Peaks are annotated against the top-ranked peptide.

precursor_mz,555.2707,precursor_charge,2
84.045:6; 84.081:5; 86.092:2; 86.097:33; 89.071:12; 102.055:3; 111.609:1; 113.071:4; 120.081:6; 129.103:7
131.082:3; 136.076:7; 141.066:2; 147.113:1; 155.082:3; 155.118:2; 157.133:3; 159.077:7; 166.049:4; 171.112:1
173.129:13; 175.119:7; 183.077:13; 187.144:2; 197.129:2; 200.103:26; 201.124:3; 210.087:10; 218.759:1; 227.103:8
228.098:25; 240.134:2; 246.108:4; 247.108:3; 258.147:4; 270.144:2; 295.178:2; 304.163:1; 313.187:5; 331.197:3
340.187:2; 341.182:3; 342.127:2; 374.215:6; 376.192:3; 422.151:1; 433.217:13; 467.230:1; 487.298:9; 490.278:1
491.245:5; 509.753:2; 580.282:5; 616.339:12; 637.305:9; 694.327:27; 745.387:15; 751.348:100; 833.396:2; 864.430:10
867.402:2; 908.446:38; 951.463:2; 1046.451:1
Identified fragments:
y1 +R: 175.119
y4 +GGS: 376.192
y5 +G: 433.217
y6 +F: 580.282
y7 +G: 637.305
y8 +G: 694.327
y9 +G: 751.348
y10 +L: 864.430
y11 +S: 951.463
b2 +AS: 159.077
b3 +S: 246.108
y11-H2O++: 467.230
b2-H2O: 141.066
b3-H2O: 228.098
b4-H2O: 341.182
a2: 131.082
internal LG: 171.112
internal SL-CO: 173.129
internal SL: 201.124
internal SLG-H2O: 240.134
internal SLG: 258.147
Imm-L/I: 86.097
Imm-F: 120.081
Possible identities:
1) ASSLGGGFGGGSR, 0.99
Modifications: none; Formula: C45H72N16O17; Calculated monoisotopic mass: 1108.5261 Da; Precursor error: +0.6 ppm; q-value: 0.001; From protein: Keratin, type I cytoskeletal 9 (KRT9, P35527); Position in protein: 83-95; Organism: Homo sapiens; Stretches of unproven order: A1-S2, G10-S12

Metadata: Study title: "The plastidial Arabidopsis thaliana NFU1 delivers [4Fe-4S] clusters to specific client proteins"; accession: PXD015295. Sample from Arabidopsis thaliana. Experimental condition: material: seedlings; time: 14 days; extract: anti-GFP co-immunoprecipitate. Enzymatic digestion was performed using trypsin. Spectra from Q Exactive. Fragment peaks have been charge-reduced to 1+ wherever their charge could be determined.